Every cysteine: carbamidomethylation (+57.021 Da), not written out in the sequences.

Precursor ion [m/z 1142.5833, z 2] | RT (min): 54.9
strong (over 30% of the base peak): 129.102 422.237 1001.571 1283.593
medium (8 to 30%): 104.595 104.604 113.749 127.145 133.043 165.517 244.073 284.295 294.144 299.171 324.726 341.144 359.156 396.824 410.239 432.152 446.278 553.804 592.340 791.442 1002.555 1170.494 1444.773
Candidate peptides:
#1 STCTINYSKDLPLAQGIKFQ (prob. 0.90)
Theoretical neutral mass: 2283.1569 Da
Error: -2.1 ppm
Explained intensity: 49%
Backbone bonds with an ion: 6 of 19
Source protein: Alpha-aminoadipic semialdehyde dehydrogenase (ALDH7A1, P49419)
Residues: 520-539
Protein's organism: Homo sapiens
Measured neutral mass: 2283.152 Da
Residues the ladder does not order: S1-D10, P12-L13, A14-Q15, G16-I17, F19-Q20
Labelled peaks: 422.237 y3+; 1283.593 b11+; 1001.571 y9+; 592.340 y5+; 1170.494 b10+; 432.152 b4-H2O+; 294.144 y2+; 133.043 imm(C(cam)); 791.442 y7+; 410.239 int(PLAQ); 299.171 int(QGI)

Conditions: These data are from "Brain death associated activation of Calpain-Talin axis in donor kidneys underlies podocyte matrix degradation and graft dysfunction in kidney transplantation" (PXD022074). Species: Homo sapiens. Sample details: run type: fraction series; material: kidney cortex biopsy, pooled; fraction: gel slice 13. Digested with trypsin. Acquisition instrument: Q Exactive HF.